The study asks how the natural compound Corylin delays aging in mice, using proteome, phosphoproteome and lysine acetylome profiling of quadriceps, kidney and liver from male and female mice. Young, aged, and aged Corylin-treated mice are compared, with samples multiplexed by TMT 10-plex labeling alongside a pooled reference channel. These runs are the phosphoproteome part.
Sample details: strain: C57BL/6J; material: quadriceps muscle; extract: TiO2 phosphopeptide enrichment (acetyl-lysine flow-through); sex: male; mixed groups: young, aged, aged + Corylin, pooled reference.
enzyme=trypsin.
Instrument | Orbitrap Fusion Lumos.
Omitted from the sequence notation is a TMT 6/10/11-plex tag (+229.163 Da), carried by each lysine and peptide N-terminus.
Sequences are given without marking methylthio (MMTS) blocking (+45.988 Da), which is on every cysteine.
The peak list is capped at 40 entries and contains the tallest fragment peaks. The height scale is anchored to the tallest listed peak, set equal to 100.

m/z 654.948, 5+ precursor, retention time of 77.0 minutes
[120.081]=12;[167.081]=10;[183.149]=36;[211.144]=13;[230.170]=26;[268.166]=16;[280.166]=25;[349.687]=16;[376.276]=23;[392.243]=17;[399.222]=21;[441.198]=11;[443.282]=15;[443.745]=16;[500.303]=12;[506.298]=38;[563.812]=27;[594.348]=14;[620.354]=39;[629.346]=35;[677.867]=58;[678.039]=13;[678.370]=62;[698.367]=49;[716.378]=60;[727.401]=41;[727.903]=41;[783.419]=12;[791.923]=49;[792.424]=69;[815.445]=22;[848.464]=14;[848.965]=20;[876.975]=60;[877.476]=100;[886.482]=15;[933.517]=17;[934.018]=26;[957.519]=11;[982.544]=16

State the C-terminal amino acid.
That is arginine (R).

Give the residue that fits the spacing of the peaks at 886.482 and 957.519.
The match is alanine (A): gap 71.037, residue mass 71.037.

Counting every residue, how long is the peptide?
Residues: 27.

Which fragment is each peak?
y14++ iso1: 877.476
y12++ iso1: 792.424
y10++ iso1: 678.370
b5: 716.378
y14++: 876.975
y10++: 677.867
b5-H2O: 698.367
y12++: 791.923
y11++ iso1: 727.903
y11++: 727.401
y9++: 620.354
y7++: 506.298
PL-CO internal: 183.149
b4: 629.346
y8++: 563.812
y15++ iso1: 934.018
cleaved tag: 230.170
b6: 815.445
GIEV internal: 399.222
y13++ iso1: 848.965
y15++: 933.517
y5++: 392.243
PLG internal: 268.166
b2: 443.282
b7: 886.482
y13++: 848.464
PL internal: 211.144
b3: 500.303
b8: 957.519

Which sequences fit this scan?
NVGESVAAALS[Phospho]PLGIEVDIDVEHGGKR, confident, 99%